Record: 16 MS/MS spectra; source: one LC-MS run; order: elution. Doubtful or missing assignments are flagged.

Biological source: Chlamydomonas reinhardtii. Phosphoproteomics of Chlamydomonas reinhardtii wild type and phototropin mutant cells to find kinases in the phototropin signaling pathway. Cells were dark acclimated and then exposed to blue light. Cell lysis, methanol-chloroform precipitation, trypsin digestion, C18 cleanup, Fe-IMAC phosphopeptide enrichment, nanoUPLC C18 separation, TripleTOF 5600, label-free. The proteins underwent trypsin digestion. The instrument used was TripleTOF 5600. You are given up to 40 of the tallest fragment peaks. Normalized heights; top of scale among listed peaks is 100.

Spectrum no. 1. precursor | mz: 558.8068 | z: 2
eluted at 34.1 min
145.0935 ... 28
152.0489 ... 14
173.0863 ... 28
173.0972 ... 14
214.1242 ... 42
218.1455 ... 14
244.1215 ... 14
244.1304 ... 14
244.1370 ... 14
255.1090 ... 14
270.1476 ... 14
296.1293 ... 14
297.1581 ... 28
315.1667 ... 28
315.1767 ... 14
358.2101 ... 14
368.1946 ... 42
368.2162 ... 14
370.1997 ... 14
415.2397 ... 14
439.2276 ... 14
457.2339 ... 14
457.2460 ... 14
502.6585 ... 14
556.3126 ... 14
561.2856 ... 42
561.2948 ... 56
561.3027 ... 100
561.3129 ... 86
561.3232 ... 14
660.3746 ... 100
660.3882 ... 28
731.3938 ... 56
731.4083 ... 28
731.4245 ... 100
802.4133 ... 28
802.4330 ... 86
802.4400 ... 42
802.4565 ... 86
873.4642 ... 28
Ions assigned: {"561.3027": "y(7)+", "660.3746": "y(8)+", "731.4083": "y(9)+", "802.4400": "y(10)+", "873.4642": "y(11)+", "244.1304": "b(3)+", "315.1667": "b(4)+", "457.2460": "b(6)+", "556.3126": "b(7)+", "297.1581": "b(4)-H2O+", "368.1946": "b(5)-H2O+", "439.2276": "b(6)-H2O+"}
Rank 1: TAAAAAVGSGAAAK, probability 90%
PTMs: none
Chemical formula: C46H81N15O17
Intensity explained: 34%
Cleavages seen: 5 of 13
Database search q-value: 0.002
Observed mass: 1115.599 Da

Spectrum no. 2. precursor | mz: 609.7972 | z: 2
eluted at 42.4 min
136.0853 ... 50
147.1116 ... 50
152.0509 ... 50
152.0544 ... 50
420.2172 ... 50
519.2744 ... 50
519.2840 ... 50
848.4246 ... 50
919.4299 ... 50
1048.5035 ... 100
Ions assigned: {"147.1116": "y(1)+", "420.2172": "y(4)+", "519.2744": "y(5)+", "919.4299": "y(9)+"}
Rank 1: VAEADDVVGTDK, probability 90%
PTMs: none
Chemical formula: C50H83N13O22
Intensity explained: 36%
Cleavages seen: 4 of 11
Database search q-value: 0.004
Observed mass: 1217.580 Da
Cleavage: one end was not made by the enzyme

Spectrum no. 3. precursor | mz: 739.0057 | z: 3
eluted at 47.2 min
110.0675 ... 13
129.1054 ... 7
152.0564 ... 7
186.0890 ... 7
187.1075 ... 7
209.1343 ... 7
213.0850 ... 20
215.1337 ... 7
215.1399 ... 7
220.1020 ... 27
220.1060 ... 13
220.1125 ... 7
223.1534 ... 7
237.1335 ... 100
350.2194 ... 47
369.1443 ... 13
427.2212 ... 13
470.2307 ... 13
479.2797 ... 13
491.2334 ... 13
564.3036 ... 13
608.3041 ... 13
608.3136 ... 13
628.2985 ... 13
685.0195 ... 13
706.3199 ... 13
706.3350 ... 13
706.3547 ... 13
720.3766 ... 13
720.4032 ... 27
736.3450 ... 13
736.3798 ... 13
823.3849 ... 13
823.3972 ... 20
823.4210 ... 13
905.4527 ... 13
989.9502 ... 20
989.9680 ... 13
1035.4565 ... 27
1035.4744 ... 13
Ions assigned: {"237.1335": "b(2)+", "350.2194": "b(3)+", "608.3041": "b(5)+", "823.3972": "b(7)+", "1035.4744": "b(9)+", "491.2334": "y(5)-H3PO4+", "110.0675": "b(2)-H2O++", "706.3350": "prec-H3PO4+++", "186.0890": "int GQ", "213.0850": "int PD"}
Rank 1: VHIEEQSPDIGQGVHGM(ox)GT(ph)K, probability 90%
PTMs: oxidation on M17 and phosphorylation on T19
Chemical formula: C89H144N27O35PS
Intensity explained: 40%
Cleavages seen: 5 of 19
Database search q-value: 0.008
Observed mass: 2213.995 Da
Cleavage: one end was not made by the enzyme

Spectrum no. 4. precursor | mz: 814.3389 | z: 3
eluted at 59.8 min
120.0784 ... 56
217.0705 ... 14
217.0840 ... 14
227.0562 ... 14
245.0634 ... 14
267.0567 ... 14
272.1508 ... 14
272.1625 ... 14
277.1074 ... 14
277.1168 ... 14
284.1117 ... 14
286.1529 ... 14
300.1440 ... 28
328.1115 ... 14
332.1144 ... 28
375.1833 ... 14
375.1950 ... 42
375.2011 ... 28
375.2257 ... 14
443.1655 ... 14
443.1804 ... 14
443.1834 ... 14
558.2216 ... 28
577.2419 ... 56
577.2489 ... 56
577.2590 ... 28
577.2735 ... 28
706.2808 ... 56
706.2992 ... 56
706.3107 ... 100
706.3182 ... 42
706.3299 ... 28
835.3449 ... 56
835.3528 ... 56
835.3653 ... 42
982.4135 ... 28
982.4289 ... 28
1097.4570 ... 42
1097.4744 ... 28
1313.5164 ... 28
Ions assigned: {"375.2011": "y(3)+", "577.2590": "y(5)+", "706.2992": "y(6)+", "835.3449": "y(7)+", "982.4135": "y(8)+", "1313.5164": "y(11)+", "286.1529": "y(2)-H2O+", "272.1625": "a(3)+", "443.1804": "int PTED"}
Rank 1: ADIPTEDDEAASEDFEESDAER, probability 90%
PTMs: none
Chemical formula: C98H145N25O48
Intensity explained: 22%
Cleavages seen: 6 of 21
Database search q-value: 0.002
Observed mass: 2439.995 Da
Cleavage: one end was not made by the enzyme

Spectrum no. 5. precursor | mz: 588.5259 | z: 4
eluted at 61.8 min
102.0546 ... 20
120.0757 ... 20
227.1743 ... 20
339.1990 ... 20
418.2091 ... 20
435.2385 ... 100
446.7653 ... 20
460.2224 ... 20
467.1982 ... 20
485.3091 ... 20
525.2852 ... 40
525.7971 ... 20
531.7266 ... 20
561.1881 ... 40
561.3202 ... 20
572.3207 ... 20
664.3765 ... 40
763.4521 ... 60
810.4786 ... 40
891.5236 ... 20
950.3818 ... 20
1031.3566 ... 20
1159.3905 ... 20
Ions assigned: {"435.2385": "y(3)+", "664.3765": "y(5)+", "763.4521": "y(6)+", "525.2852": "y(10)++", "531.7266": "y(19)++++", "227.1743": "b(2)+", "1159.3905": "b(9)+", "418.2091": "y(3)-NH3+", "102.0546": "imm. E"}
Rank 1: LLM(ox)NS(ph)MEDEAASAGAVTKPYR via the M+1 peak, probability 40%; or LLMNS(ph)M(ox)EDEAASAGAVTKPYR via the M+1 peak, probability 35%; or LLM(ox)NSMEDEAAS(ph)AGAVTKPYR via the M+1 peak, probability 10%
Observed mass: 2350.074 Da (M+1 peak)

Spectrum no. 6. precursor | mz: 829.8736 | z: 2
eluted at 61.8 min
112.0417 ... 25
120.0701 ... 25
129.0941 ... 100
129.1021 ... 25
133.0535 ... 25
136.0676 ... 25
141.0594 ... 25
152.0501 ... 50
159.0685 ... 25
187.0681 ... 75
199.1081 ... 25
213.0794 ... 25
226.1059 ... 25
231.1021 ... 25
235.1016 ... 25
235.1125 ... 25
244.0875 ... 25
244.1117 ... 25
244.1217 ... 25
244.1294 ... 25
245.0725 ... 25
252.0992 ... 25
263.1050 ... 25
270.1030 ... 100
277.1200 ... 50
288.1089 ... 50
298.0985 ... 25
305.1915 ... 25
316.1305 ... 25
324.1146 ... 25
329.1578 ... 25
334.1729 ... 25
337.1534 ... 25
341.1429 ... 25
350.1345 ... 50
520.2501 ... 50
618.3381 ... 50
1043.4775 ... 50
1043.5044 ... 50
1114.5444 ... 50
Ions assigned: {"1043.4775": "y(8)+", "187.0681": "b(2)+"}
Rank 1: GETEGAAYDFEDKIN, probability 55%
Observed mass: 1657.733 Da

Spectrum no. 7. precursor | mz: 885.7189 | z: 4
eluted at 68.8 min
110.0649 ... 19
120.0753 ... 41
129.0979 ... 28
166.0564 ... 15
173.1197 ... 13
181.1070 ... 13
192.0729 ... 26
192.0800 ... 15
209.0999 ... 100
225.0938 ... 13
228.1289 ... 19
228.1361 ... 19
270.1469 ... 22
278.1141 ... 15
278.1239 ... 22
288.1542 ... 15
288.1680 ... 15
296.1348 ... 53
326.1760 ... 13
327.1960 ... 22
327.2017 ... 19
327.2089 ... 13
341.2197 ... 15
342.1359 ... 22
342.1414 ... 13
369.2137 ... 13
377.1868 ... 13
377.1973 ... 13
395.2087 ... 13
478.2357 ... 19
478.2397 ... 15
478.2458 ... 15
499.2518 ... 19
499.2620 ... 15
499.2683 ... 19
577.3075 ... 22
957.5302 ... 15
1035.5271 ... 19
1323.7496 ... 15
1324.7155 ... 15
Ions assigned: {"957.5302": "y(9)+", "209.0999": "b(2)+", "296.1348": "b(3)+", "395.2087": "b(4)+", "278.1239": "b(3)-H2O+", "377.1973": "b(4)-H2O+", "478.2397": "b(5)-H2O+", "577.3075": "b(6)-H2O+", "1035.5271": "b(11)-H3PO4+", "181.1070": "a(2)+", "270.1469": "int SVT-H2O", "288.1542": "int SVT", "327.2017": "int VIN", "341.2197": "int INI", "499.2518": "int PGSEK"}
Rank 1: AHSVTVS(ph)GNTVVINIKPGSEKPEASGLRPTDIVS, probability 15%; or AHSVTVSGNTVVINIKPGSEKPEASGLRPTDIVS(ph), probability 10%; or AHSVTVSGNTVVINIKPGSEKPEAS(ph)GLRPTDIVS, probability 10%; or AHSVT(ph)VSGNTVVINIKPGSEKPEASGLRPTDIVS, probability 10%
Observed mass: 3538.846 Da

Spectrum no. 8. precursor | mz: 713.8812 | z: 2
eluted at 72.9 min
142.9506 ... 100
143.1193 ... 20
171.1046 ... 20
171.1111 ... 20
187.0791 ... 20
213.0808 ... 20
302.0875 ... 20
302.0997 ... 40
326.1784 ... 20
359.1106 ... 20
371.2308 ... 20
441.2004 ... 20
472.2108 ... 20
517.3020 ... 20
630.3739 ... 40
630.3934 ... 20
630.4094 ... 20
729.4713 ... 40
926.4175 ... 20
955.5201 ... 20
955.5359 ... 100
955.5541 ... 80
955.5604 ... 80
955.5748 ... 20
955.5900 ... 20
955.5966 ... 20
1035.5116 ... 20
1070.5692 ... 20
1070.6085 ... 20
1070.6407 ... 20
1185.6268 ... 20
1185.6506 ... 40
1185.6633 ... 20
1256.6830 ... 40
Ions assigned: {"517.3020": "y(4)+", "630.3739": "y(5)+", "955.5541": "y(8)+", "1070.5692": "y(9)+", "171.1111": "b(2)+", "472.2108": "b(5)+", "371.2308": "y(3)-H2O+", "143.1193": "a(2)+", "302.0997": "int ADD", "441.2004": "int DPEV"}
Rank 1: GLADDPEVLQELK, probability 85%
PTMs: none
Chemical formula: C62H103N15O23
Intensity explained: 28%
Cleavages seen: 5 of 12
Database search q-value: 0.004
Observed mass: 1425.748 Da
Cleavage: one end was not made by the enzyme

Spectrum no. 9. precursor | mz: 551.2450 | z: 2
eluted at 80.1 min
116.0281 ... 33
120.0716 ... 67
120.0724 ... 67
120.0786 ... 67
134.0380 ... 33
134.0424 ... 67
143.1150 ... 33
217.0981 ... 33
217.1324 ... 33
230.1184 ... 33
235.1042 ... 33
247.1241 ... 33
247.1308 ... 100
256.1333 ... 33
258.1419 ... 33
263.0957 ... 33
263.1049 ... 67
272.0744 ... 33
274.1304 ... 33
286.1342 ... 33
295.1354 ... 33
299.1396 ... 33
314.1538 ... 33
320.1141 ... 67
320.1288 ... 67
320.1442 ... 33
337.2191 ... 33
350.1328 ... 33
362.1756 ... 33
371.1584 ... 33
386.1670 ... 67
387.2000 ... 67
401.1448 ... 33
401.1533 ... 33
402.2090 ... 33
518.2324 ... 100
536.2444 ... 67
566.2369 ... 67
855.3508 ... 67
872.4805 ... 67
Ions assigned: {"134.0424": "y(1)+", "247.1308": "y(2)+", "566.2369": "y(5)+", "263.1049": "b(2)+", "350.1328": "b(3)+", "536.2444": "b(5)+", "855.3508": "b(8)+", "286.1342": "y(3)-H2O+", "518.2324": "b(5)-H2O+", "235.1042": "a(2)+", "120.0786": "imm. F"}
Rank 1: FDSSVFDGLD, probability 98%
PTMs: none
Chemical formula: C49H68N10O19
Intensity explained: 37%
Cleavages seen: 5 of 9
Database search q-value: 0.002
Observed mass: 1100.475 Da
Cleavage: one end was not made by the enzyme

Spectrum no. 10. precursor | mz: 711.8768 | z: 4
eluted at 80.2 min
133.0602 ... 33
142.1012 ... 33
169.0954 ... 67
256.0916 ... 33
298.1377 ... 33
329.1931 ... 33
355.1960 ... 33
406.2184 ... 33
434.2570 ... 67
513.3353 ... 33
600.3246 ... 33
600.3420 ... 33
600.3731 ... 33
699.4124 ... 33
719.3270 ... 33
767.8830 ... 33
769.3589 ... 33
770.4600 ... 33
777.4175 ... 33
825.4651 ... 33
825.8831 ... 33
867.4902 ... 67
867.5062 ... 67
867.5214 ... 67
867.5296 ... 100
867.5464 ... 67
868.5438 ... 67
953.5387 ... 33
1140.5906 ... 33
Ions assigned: {"329.1931": "y(3)+", "600.3420": "y(6)+", "699.4124": "y(7)+", "770.4600": "y(8)+", "867.5062": "y(9)+", "434.2570": "y(9)++", "953.5387": "y(19)++", "256.0916": "b(3)-H2O+", "355.1960": "int PAVS"}
Rank 1: ADSAGS(ph)GAAGLRPSASVNLLTPAVSAIPGR via the M+1 peak, probability 20%; or ADS(ph)AGSGAAGLRPSASVNLLTPAVSAIPGR via the M+1 peak, probability 15%; or ADSAGSGAAGLRPSAS(ph)VNLLTPAVSAIPGR via the M+1 peak, probability 5%; or ADSAGSGAAGLRPS(ph)ASVNLLTPAVSAIPGR via the M+1 peak, probability 5%
Observed mass: 2843.478 Da (M+1 peak)

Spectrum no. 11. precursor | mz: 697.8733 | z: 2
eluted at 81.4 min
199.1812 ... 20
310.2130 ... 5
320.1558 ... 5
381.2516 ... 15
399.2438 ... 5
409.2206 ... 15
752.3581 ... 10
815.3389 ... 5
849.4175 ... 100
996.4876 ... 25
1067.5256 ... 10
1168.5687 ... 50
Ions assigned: {"409.2206": "y(3)+", "752.3581": "y(6)+", "849.4175": "y(7)+", "996.4876": "y(8)+", "1067.5256": "y(9)+", "1168.5687": "y(10)+", "310.2130": "b(3)-H2O+", "381.2516": "b(4)-H2O+", "199.1812": "a(2)+"}
Rank 1: LITAFPDLDAYR, probability 99%
PTMs: none
Chemical formula: C65H99N15O19
Intensity explained: 94%
Cleavages seen: 6 of 11
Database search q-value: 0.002
Observed mass: 1393.732 Da
Cleavage: one end was not made by the enzyme

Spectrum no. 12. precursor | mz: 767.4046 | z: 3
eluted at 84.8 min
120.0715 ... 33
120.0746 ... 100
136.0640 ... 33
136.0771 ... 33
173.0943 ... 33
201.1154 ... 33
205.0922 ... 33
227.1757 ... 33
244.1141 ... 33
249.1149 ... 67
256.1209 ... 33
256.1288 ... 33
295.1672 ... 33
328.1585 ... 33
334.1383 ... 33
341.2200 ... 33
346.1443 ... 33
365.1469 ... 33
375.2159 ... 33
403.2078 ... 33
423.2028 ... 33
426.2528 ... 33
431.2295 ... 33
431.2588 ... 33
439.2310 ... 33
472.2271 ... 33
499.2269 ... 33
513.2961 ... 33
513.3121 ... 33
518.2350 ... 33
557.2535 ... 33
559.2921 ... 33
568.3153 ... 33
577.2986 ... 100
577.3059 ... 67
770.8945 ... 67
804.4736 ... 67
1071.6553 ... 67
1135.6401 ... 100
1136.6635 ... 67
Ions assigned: {"577.2986": "y(5)+", "1135.6401": "y(10)+", "568.3153": "y(10)++", "173.0943": "b(2)+", "559.2921": "y(5)-H2O+", "256.1288": "b(3)-H2O+", "334.1383": "int GFE", "341.2200": "int NLL", "431.2295": "int PGIY", "136.0771": "imm. Y"}
Rank 1: ATTFNLLGFEAPGIYKPSM(ox)VK, probability 40%
Observed mass: 2299.192 Da

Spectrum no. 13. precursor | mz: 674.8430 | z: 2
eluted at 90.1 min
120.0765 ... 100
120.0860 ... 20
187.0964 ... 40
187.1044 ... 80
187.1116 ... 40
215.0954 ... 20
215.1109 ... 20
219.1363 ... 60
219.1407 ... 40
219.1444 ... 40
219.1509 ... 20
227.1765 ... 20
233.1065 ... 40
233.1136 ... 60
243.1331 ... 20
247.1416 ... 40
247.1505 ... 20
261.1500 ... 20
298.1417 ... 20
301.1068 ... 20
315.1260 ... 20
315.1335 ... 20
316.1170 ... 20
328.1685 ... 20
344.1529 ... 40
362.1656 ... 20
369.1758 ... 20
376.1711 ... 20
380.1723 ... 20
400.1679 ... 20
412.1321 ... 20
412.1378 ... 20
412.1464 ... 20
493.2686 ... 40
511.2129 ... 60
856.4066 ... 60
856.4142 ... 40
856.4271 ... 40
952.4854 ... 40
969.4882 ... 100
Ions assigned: {"233.1136": "y(2)+", "493.2686": "y(4)+", "856.4066": "b(8)+", "969.4882": "b(9)+", "362.1656": "y(3)-H2O+", "511.2129": "b(5)-H2O+", "187.1044": "a(2)+"}
Rank 1: DVEGQDVLLFVD, probability 40%
Observed mass: 1347.671 Da

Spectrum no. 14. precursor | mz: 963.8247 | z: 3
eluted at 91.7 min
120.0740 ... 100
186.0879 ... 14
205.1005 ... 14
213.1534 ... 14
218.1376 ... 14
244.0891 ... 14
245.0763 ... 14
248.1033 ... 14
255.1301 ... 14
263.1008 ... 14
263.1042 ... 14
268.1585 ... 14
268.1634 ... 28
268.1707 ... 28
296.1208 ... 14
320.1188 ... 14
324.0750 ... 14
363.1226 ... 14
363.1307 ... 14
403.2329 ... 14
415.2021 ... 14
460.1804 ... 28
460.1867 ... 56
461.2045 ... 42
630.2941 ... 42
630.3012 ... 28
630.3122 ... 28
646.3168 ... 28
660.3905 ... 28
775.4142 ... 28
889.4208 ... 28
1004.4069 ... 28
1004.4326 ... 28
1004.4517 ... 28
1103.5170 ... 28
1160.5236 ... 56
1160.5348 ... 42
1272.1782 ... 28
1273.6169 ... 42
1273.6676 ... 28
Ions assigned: {"403.2329": "y(4)+", "646.3168": "y(6)+", "1004.4326": "y(9)+", "1103.5170": "y(10)+", "1160.5236": "y(11)+", "1273.6169": "y(12)+", "248.1033": "b(2)+", "363.1307": "b(3)+", "460.1804": "b(4)+", "630.2941": "b(6)+", "461.2045": "int PSEF"}
Rank 1: (carb)-GFDPLGLSKPSEFVVIGVDENDQNAAK, probability 40%
Observed mass: 2888.452 Da

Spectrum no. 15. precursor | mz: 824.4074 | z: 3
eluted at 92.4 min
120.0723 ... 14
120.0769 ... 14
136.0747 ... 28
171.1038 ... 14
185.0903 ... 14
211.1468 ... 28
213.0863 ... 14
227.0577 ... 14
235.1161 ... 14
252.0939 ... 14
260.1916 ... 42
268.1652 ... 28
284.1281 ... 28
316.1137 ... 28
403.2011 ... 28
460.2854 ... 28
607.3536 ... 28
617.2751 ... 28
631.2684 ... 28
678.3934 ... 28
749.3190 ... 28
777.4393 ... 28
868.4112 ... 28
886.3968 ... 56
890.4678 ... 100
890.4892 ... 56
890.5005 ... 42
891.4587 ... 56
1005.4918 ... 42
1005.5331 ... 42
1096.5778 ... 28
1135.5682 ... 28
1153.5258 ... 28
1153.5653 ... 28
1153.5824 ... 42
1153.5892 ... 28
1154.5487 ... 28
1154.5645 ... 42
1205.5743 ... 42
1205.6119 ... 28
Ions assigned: {"460.2854": "y(4)+", "607.3536": "y(5)+", "678.3934": "y(6)+", "890.4678": "y(8)+", "1005.4918": "y(9)+", "1205.5743": "y(11)+", "235.1161": "b(2)+", "886.3968": "b(8)+", "1153.5258": "b(11)+", "1154.5487": "b(22)-NH3++", "268.1652": "int PLG", "284.1281": "int PDA", "316.1137": "int AED"}
Rank 1: HPGGQFFDPLGLAEDPDAFAELK, probability 90%
PTMs: none
Chemical formula: C114H163N27O35
Intensity explained: 38%
Cleavages seen: 9 of 22
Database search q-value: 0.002
Observed mass: 2470.200 Da
Cleavage: one end was not made by the enzyme

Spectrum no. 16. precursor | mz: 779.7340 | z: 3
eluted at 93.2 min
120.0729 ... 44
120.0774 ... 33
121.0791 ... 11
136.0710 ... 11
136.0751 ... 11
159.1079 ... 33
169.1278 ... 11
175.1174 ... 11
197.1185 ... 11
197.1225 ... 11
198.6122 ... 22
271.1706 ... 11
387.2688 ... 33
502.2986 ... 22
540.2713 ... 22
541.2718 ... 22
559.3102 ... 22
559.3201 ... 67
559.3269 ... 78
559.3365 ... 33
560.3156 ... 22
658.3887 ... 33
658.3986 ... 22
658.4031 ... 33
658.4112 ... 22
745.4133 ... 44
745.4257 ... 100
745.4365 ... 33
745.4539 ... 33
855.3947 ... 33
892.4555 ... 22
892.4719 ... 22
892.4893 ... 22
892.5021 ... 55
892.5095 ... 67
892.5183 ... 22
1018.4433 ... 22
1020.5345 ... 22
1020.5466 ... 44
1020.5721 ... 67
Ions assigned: {"175.1174": "y(1)+", "387.2688": "y(3)+", "502.2986": "y(4)+", "559.3201": "y(5)+", "658.3887": "y(6)+", "745.4257": "y(7)+", "892.4893": "y(8)+", "1020.5466": "y(10)+", "136.0751": "imm. Y"}
Rank 1: SVPVLDDEGEYLGAFSVGDVLR, probability 90%
PTMs: none
Chemical formula: C104H161N25O36
Intensity explained: 27%
Cleavages seen: 8 of 21
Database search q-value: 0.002
Observed mass: 2336.180 Da
Cleavage: one end was not made by the enzyme